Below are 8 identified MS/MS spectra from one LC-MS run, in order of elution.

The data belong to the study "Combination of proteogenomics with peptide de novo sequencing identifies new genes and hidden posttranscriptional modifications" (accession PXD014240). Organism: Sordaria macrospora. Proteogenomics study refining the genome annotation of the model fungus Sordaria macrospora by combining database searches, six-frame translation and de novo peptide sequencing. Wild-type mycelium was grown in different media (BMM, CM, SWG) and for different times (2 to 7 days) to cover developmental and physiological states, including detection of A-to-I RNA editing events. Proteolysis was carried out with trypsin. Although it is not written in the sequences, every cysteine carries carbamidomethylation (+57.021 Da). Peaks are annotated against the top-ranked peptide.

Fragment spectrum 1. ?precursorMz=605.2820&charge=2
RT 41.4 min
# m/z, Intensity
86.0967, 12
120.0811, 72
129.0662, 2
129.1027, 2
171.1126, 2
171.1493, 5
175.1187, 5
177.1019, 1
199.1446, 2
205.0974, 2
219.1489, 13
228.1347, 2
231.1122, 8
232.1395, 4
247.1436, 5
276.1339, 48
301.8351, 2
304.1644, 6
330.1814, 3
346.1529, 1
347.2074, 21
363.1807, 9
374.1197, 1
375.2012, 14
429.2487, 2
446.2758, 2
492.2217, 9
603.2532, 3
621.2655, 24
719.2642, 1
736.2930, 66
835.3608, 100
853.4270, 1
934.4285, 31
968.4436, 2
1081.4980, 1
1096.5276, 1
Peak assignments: {"175.1187": "y1 +R", "232.1395": "y2 +G", "363.1807": "y3 +M", "492.2217": "y4 +E", "621.2655": "y5 +E", "736.2930": "y6 +D", "835.3608": "y7 +V", "934.4285": "y8 +V", "1081.4980": "y9 +F", "129.0662": "b2 +AG", "276.1339": "b3 +F", "375.2012": "b4 +V", "346.1529": "y3-NH3", "603.2532": "y5-H2O", "719.2642": "y6-NH3", "347.2074": "a4", "171.1493": "int. VV-CO", "177.1019": "int. GF-CO", "199.1446": "int. VV", "205.0974": "int. GF", "219.1489": "int. FV-CO", "247.1436": "int. FV", "304.1644": "int. GFV", "374.1197": "int. DEE", "120.0811": "imm(F)"}
Hits:
* AGFVVDEEMGR: very strong, 99%
Calculated mass: 1208.5496 Da
Bonds covered: 9 of 10
Taxon: Sordaria macrospora

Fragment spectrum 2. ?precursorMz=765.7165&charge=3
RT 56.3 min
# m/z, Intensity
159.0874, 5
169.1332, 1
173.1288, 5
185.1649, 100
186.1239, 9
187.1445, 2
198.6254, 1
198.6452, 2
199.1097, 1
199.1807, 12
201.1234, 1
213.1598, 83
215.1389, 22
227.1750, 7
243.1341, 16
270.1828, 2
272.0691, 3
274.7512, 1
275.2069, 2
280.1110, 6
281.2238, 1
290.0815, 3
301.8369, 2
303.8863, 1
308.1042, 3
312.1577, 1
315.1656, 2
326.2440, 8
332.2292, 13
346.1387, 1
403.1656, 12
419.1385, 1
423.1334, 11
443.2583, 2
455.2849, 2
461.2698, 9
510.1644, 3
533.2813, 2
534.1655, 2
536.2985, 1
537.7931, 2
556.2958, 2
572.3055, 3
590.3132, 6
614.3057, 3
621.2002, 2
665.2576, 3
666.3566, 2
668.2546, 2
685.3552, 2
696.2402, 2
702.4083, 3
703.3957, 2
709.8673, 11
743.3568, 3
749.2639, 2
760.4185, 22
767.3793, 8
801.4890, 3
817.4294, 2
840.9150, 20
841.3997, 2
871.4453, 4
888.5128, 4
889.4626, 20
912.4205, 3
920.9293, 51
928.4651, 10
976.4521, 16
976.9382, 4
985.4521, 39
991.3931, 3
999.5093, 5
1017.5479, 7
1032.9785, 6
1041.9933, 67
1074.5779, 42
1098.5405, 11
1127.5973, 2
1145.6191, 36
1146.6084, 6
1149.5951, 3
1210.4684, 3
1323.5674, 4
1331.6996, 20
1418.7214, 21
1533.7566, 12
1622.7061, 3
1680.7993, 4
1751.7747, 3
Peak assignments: {"275.2069": "y2 +KK", "332.2292": "y3 +G", "461.2698": "y4 +E", "590.3132": "y5 +E", "703.3957": "y6 +L", "760.4185": "y7 +G", "889.4626": "y8 +E", "1017.5479": "y9 +K", "1074.5779": "y10 +G", "537.7931": "y10 2+", "1145.6191": "y11 +A", "1331.6996": "y12 +W", "666.3566": "y12 2+", "1418.7214": "y13 +S", "709.8673": "y13 2+", "1533.7566": "y14 +D", "767.3793": "y14 2+", "840.9150": "y15 2+ +F", "920.9293": "y16 2+ +C", "985.4521": "y17 2+ +E", "1041.9933": "y18 2+ +L", "1098.5405": "y19 2+ +L", "213.1598": "b2 +VL", "326.2440": "b3 +L", "455.2849": "b4 +E", "443.2583": "y4-H2O", "572.3055": "y5-H2O", "871.4453": "y8-H2O", "1127.5973": "y11-H2O", "912.4205": "y16-NH3 2+", "976.4521": "y17-H2O 2+", "976.9382": "y17-NH3 2+", "1032.9785": "y18-H2O 2+", "185.1649": "a2", "186.1239": "int. GK", "199.1807": "int. LL-CO", "215.1389": "int. LE-CO", "227.1750": "int. LL", "243.1341": "int. LE", "272.0691": "int. EC-H2O", "280.1110": "int. CF-CO", "290.0815": "int. EC", "308.1042": "int. CF", "315.1656": "int. GKE", "403.1656": "int. LEC", "423.1334": "int. CFD", "510.1644": "int. CFDS"}
Hits:
* VLLECFDSWAGKEGLEEGKK: very strong, 99%
Calculated mass: 2294.1253 Da
Bonds covered: 18 of 19
Taxon: Sordaria macrospora

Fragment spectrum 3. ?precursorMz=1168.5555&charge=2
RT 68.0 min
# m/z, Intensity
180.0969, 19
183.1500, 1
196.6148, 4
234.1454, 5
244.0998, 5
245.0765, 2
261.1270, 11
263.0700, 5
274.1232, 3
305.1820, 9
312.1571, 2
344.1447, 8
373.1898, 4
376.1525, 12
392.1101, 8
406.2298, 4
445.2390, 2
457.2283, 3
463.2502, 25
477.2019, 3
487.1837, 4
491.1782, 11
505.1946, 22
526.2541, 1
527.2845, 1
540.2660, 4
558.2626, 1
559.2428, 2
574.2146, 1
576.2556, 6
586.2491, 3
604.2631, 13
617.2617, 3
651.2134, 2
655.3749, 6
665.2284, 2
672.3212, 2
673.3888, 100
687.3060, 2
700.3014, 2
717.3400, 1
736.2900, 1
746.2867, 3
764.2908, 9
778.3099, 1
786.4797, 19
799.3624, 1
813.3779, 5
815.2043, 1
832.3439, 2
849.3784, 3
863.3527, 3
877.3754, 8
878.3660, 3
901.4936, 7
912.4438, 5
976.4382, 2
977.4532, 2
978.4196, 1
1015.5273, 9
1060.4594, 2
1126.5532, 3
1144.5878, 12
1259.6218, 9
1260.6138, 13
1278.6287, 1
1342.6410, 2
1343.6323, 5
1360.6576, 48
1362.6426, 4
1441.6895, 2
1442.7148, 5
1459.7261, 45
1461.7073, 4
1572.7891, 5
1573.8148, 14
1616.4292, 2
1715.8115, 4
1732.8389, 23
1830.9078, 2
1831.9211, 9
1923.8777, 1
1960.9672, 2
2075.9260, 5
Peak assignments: {"234.1454": "y2 +SK", "305.1820": "y3 +A", "406.2298": "y4 +T", "463.2502": "y5 +G", "673.3888": "y7 +PI", "786.4797": "y8 +L", "901.4936": "y9 +D", "1015.5273": "y10 +N", "1144.5878": "y11 +E", "1259.6218": "y12 +D", "1360.6576": "y13 +T", "1459.7261": "y14 +V", "1572.7891": "y15 +I", "1732.8389": "y16 +C", "1831.9211": "y17 +V", "1960.9672": "y18 +E", "261.1270": "b2 +LM[Oxidation]", "376.1525": "b3 +D", "505.1946": "b4 +E", "604.2631": "b5 +V", "764.2908": "b6 +C", "877.3754": "b7 +I", "976.4382": "b8 +V", "445.2390": "y5-H2O", "655.3749": "y7-H2O", "1126.5532": "y11-H2O", "1342.6410": "y13-H2O", "1343.6323": "y13-NH3", "672.3212": "y13-NH3 2+", "1441.6895": "y14-H2O", "1442.7148": "y14-NH3", "1715.8115": "y16-NH3", "312.1571": "b3-CH4SO", "487.1837": "b4-H2O", "540.2660": "b5-CH4SO", "586.2491": "b5-H2O", "700.3014": "b6-CH4SO", "746.2867": "b6-H2O", "813.3779": "b7-CH4SO", "912.4438": "b8-CH4SO", "477.2019": "a4", "849.3784": "a7", "245.0765": "int. DE", "263.0700": "int. M[Oxidation]D", "274.1232": "int. CI", "344.1447": "int. DEV", "373.1898": "int. VCI", "392.1101": "int. M[Oxidation]DE", "491.1782": "int. M[Oxidation]DEV", "527.2845": "int. PIGTAS"}
Hits:
* LM[Oxidation]DEVCIVTDENDLPIGTASK: very strong, 99%
Calculated mass: 2335.0923 Da
Bonds covered: 17 of 20
Taxon: Sordaria macrospora

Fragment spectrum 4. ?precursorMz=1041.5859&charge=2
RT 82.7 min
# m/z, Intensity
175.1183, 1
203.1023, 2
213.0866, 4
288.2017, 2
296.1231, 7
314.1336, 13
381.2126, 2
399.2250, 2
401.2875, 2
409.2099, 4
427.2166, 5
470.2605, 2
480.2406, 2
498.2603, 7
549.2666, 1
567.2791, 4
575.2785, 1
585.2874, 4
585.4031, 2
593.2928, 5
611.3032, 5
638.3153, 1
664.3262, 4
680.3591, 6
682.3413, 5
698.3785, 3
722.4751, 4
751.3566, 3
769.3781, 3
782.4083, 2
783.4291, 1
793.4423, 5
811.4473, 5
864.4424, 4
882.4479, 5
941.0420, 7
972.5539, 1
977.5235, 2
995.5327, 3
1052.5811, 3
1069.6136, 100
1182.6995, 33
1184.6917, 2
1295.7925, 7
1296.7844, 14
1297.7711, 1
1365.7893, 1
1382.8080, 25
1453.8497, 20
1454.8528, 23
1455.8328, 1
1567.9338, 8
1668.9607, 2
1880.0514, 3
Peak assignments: {"175.1183": "y1 +R", "288.2017": "y2 +I", "401.2875": "y3 +I", "585.4031": "y5 +AL", "722.4751": "y6 +H", "972.5539": "y8 +SY", "1069.6136": "y9 +P", "1182.6995": "y10 +L", "1295.7925": "y11 +L", "1382.8080": "y12 +S", "1453.8497": "y13 +A", "1880.0514": "y17", "203.1023": "b2 +TT", "1052.5811": "y9-NH3", "1365.7893": "y12-NH3", "611.3032": "b6-H2O", "682.3413": "b7-H2O", "769.3781": "b8-H2O", "882.4479": "b9-H2O", "995.5327": "b10-H2O", "213.0866": "int. PD", "296.1231": "int. TPD-H2O", "314.1336": "int. TPD", "427.2166": "int. PDTL", "585.2874": "int. PDTLAS", "1454.8528": "y13 13C"}
Hits:
* TTPDTLASLLPSYHALIIR: very strong, 99%
Calculated mass: 2081.1521 Da
Bonds covered: 12 of 18
Taxon: Sordaria macrospora

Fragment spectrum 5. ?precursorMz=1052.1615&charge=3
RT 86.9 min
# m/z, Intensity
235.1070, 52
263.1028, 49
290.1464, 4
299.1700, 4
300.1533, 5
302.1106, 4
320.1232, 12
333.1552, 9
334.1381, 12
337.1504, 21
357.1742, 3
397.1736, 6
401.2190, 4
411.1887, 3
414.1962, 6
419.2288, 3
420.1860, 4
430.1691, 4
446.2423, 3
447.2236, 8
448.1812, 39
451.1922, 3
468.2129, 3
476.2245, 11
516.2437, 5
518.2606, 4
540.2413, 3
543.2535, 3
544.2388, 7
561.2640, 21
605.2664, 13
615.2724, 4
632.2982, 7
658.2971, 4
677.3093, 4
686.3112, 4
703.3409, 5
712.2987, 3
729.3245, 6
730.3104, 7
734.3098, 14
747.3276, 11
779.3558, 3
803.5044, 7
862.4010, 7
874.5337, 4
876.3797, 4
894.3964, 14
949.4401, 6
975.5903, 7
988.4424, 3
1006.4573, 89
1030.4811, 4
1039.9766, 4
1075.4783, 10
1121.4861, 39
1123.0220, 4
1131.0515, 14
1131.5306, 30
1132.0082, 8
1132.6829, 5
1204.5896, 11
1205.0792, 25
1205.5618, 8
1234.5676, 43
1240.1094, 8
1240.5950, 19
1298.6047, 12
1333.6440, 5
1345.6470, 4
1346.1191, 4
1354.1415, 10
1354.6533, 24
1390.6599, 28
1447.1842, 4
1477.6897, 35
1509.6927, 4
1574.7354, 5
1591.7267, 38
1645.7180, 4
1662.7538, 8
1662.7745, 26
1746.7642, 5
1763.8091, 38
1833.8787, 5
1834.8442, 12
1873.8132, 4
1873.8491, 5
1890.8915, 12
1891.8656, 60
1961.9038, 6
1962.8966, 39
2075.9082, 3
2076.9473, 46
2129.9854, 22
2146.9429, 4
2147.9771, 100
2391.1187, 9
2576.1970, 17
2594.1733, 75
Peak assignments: {"290.1464": "y2 +DR", "476.2245": "y3 +W", "605.2664": "y4 +E", "734.3098": "y5 +E", "862.4010": "y6 +K", "949.4401": "y7 +S", "1006.4573": "y8 +G", "1121.4861": "y9 +D", "1234.5676": "y10 +I", "1333.6440": "y11 +V", "1390.6599": "y12 +G", "1477.6897": "y13 +S", "1591.7267": "y14 +N", "1662.7745": "y15 +A", "1763.8091": "y16 +T", "1834.8442": "y17 +A", "1891.8656": "y18 +G", "1962.8966": "y19 +A", "2076.9473": "y20 +N", "2147.9771": "y21 +A", "1131.0515": "y22 2+ +I", "1204.5896": "y23 2+ +F", "1240.1094": "y24 2+ +A", "2594.1733": "y25 +D", "1354.1415": "y26 2+ +I", "263.1028": "b2 +DF", "320.1232": "b3 +G", "448.1812": "b4 +Q", "561.2640": "b5 +I", "747.3276": "b7 +DA", "894.3964": "b8 +F", "988.4424": "y8-H2O", "1645.7180": "y15-NH3", "1746.7642": "y16-NH3", "1873.8491": "y18-H2O", "1030.4811": "y20-NH3 2+", "2129.9854": "y21-H2O", "2391.1187": "y23-NH3", "2576.1970": "y25-H2O", "1345.6470": "y26-NH3 2+", "302.1106": "b3-H2O", "430.1691": "b4-H2O", "543.2535": "b5-H2O", "544.2388": "b5-NH3", "729.3245": "b7-H2O", "730.3104": "b7-NH3", "876.3797": "b8-H2O", "235.1070": "a2", "420.1860": "a4", "299.1700": "int. GQI", "300.1533": "int. IDA", "333.1552": "int. FGQ", "334.1381": "int. DAF", "357.1742": "int. QID", "414.1962": "int. GQID", "446.2423": "int. FGQI", "447.2236": "int. IDAF", "1354.6533": "y26 2+ 13C"}
Hits:
* DFGQIDAFIANAGATANSGVIDGSKEEWDR: very strong, 99%
Calculated mass: 3153.4639 Da
Bonds covered: 27 of 29
Taxon: Sordaria macrospora

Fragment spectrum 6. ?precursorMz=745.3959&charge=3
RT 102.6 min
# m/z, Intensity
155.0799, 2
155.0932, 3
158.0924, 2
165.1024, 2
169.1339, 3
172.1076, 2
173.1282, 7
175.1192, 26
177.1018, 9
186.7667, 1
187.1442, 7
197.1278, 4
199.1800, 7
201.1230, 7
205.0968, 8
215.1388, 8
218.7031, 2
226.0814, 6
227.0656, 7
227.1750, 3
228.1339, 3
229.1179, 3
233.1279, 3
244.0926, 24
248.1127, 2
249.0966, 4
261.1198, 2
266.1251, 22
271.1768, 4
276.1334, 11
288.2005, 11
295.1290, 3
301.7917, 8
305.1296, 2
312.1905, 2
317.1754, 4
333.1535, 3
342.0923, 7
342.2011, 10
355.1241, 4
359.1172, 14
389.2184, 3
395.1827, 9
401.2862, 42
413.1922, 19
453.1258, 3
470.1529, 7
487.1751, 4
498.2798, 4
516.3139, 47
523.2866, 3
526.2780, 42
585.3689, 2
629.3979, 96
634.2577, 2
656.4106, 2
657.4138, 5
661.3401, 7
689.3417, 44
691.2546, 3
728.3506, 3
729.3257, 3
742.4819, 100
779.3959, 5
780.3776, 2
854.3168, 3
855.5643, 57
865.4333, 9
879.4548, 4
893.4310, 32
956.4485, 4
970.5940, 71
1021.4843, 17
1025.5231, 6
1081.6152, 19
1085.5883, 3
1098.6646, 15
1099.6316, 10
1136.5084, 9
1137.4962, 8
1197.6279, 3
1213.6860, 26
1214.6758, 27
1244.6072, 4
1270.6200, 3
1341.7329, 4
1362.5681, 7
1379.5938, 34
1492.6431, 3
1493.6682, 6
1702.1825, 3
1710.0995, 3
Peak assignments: {"175.1192": "y1 +R", "288.2005": "y2 +L", "401.2862": "y3 +L", "516.3139": "y4 +D", "629.3979": "y5 +L", "742.4819": "y6 +L", "855.5643": "y7 +L", "970.5940": "y8 +D", "1098.6646": "y9 +Q", "1213.6860": "y10 +D", "1341.7329": "y11 +Q", "266.1251": "b2 +HQ", "413.1922": "b3 +F", "526.2780": "b4 +L", "689.3417": "b5 +Y", "893.4310": "b7 +GF", "1021.4843": "b8 +Q", "1136.5084": "b9 +D", "1379.5938": "b11 +QD", "158.0924": "y1-NH3", "271.1768": "y2-NH3", "1081.6152": "y9-NH3", "248.1127": "b2-H2O", "249.0966": "b2-NH3", "395.1827": "b3-H2O", "728.3506": "b6-H2O", "729.3257": "b6-NH3", "1362.5681": "b11-NH3", "498.2798": "a4", "865.4333": "a7", "177.1018": "int. GF-CO", "199.1800": "int. LL-CO", "201.1230": "int. DL-CO", "205.0968": "int. GF", "227.1750": "int. LL", "229.1179": "int. DL", "244.0926": "int. QD", "276.1334": "int. QF", "333.1535": "int. GFQ", "342.2011": "int. DLL", "359.1172": "int. DQD", "389.2184": "int. QFL", "487.1751": "int. QDQD"}
Hits:
* HQFLYGFQDQDLLLDLLR: strong, 90%
Calculated mass: 2233.1532 Da
Bonds covered: 15 of 17
Taxon: Sordaria macrospora

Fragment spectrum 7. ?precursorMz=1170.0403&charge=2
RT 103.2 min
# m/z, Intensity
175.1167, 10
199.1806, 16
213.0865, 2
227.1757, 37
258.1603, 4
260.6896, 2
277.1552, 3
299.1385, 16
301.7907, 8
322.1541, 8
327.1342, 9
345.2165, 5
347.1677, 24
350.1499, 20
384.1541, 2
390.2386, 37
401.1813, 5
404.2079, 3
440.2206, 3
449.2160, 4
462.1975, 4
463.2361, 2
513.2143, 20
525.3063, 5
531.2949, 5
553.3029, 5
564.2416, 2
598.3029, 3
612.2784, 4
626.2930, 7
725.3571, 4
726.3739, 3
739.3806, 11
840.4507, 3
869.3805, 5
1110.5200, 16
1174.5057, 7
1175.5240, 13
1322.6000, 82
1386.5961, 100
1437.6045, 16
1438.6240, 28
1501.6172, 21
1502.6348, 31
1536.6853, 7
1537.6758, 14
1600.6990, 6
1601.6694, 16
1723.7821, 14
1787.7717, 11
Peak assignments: {"175.1167": "y1 +R", "347.1677": "y3 +GD", "462.1975": "y4 +D", "869.3805": "y7 +FM[Oxidation]L", "1174.5057": "y10 +TGF", "1386.5961": "y12 +PD", "1501.6172": "y13 +D", "1600.6990": "y14 +V", "227.1757": "b2 +LI", "390.2386": "b3 +Y", "553.3029": "b4 +Y", "739.3806": "b5 +W", "1110.5200": "y10-CH4SO", "1322.6000": "y12-CH4SO", "199.1806": "a2", "525.3063": "a4", "213.0865": "int. DP", "277.1552": "int. IY", "299.1385": "int. YY-CO", "322.1541": "int. YW-CO", "327.1342": "int. YY", "350.1499": "int. YW", "401.1813": "int. WVD", "440.2206": "int. IYY", "449.2160": "int. YWV", "513.2143": "int. YYW", "564.2416": "int. YWVD", "612.2784": "int. YYWV", "626.2930": "int. IYYW"}
Hits:
* LIYYWVDPDTGFFM[Oxidation]LDGDR: very strong, 99%
Calculated mass: 2338.0616 Da
Bonds covered: 11 of 18
Taxon: Sordaria macrospora

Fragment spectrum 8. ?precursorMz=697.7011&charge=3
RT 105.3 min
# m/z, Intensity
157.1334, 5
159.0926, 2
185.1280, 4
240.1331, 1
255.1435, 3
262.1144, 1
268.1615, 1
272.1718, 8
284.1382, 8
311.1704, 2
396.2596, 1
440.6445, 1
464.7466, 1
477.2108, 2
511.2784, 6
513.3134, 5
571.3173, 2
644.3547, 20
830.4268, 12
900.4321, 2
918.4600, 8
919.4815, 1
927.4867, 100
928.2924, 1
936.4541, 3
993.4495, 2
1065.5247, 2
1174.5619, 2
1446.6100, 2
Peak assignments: {"272.1718": "y2 +PR", "513.3134": "y4 +LQ", "644.3547": "y5 +M", "830.4268": "y6 +W", "927.4867": "y7 +P", "185.1280": "b2 +AL", "918.4600": "b9", "1065.5247": "b10 +F", "255.1435": "y2-NH3", "311.1704": "b4-H2O", "571.3173": "b6-H2O", "157.1334": "a2", "284.1382": "int. PW", "477.2108": "int. FSQN", "159.0926": "imm(W)"}
Hits:
* ALGSIFSQNFVPWMLQPR: strong, 90%
Calculated mass: 2090.0772 Da
Bonds covered: 8 of 17
Taxon: Sordaria macrospora